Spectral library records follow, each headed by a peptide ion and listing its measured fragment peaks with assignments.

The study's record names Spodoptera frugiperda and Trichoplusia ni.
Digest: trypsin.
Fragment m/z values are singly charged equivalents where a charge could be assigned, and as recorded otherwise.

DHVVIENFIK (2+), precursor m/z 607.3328
110.072	14	imm H
115.087	3	?
120.081	45	imm F
129.102	31	y1-18
130.087	11	y1-17
136.076	7	?
136.087	2	?
143.082	3	?
147.113	16	y1
166.061	4	?
175.119	5	?
180.077	3	?
185.165	5	VI-28 internal
199.144	2	VV internal
201.124	2	?
208.072	3	?
209.140	3	HV-28 internal
213.160	3	VI internal
225.098	15	a2
227.102	2	?
233.165	2	?
234.124	3	NF-28 internal
235.083	11	b2-18
236.066	12	?
237.136	3	HV internal
243.133	2	IE internal
244.093	4	EN internal
253.093	100	b2
260.197	7	y2
262.119	4	NF internal
276.172	3	?
306.156	2	?
334.151	6	b3-18
352.162	33	b3
357.177	6	IEN internal
373.151	3	ENF-18 internal
391.161	5	ENF internal
395.204	5	?
407.266	4	y3
433.221	3	b4-18
451.230	12	b4
456.246	3	VIEN internal
476.250	3	?
504.238	4	?
521.309	8	y4
564.315	5	b5
575.318	3	?
603.316	6	?
621.299	9	?
622.301	16	?
650.356	5	y5
693.358	5	b6
702.388	3	?
720.417	2	?
749.395	4	?
763.436	6	y6
771.400	3	?
807.399	7	b7
817.468	12	?
862.503	13	y7
884.485	3	?
954.466	4	b8
961.571	8	y8
1212.592	2	?
Est. probability: 99%

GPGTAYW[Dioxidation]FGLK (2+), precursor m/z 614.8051
110.072	4	?
112.087	3	?
117.102	3	?
120.081	24	imm F
127.087	46	a2
129.102	12	y1-18
130.086	10	y1-17
136.076	44	imm Y
146.060	5	?
147.113	14	y1
155.082	28	b2
169.097	17	?
174.055	8	?
175.119	14	?
181.097	3	?
186.124	10	?
197.092	21	?
212.103	13	b3
214.119	100	?
235.144	23	?
238.119	6	?
244.141	19	?
247.108	5	?
250.119	16	?
263.139	12	?
267.149	5	?
268.126	5	?
278.113	9	?
290.150	13	?
295.141	7	b4-18
317.218	10	y3
318.178	3	?
329.134	6	?
332.160	20	?
357.224	21	?
360.155	5	?
377.182	31	?
382.139	4	?
389.218	5	?
403.234	3	?
423.167	5	W[Dioxidation]FG internal
431.230	10	?
453.216	3	?
456.293	25	?
464.287	11	y4
629.342	20	?
646.367	92	?
654.392	5	?
665.329	7	y5-17
682.358	6	y5
695.345	5	?
718.391	4	?
745.435	54	?
802.455	5	?
845.419	13	y6
901.530	4	?
908.498	43	?
916.460	14	y7
1017.501	4	y8
1022.542	12	?
1033.511	4	?
1056.515	6	y9-18
1074.524	12	y9
1192.562	3	?
Est. probability: 90%

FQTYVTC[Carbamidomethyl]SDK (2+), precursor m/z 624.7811
110.072	13	?
115.087	3	?
120.081	100	imm F
129.102	20	y1-18
130.087	10	y1-17
136.076	17	imm Y
143.082	7	?
145.097	12	?
147.113	17	y1
157.134	8	?
165.102	41	?
169.097	6	?
171.077	3	?
173.092	12	?
173.129	5	VT-28 internal
175.119	9	?
183.149	3	?
185.072	7	?
185.093	5	?
185.129	12	?
201.123	4	VT internal
212.103	4	QT-18 internal
215.139	8	?
226.118	3	?
227.102	3	?
230.114	3	QT internal
235.144	3	?
237.123	6	TY-28 internal
242.081	7	?
248.162	5	?
256.165	6	?
259.108	16	b2-17
262.086	5	TC[Carbamidomethyl] internal
262.138	9	y2
265.118	9	TY internal
276.135	20	b2
334.176	6	?
340.202	3	?
343.162	3	?
349.174	11	y3
349.211	3	?
359.173	3	b3-18
360.155	4	b3-17
364.186	7	TYV internal
377.180	4	b3
464.146	4	TC[Carbamidomethyl]SD internal
485.253	3	?
509.202	14	y4
549.250	4	?
592.352	5	?
607.310	4	?
610.250	27	y5
635.318	4	?
678.341	3	?
709.319	16	y6
729.360	8	?
748.318	4	?
787.475	4	?
793.354	9	?
872.380	11	y7
888.526	3	?
973.429	20	y8
1065.462	4	?
1084.464	3	y9-17
Est. probability: 99%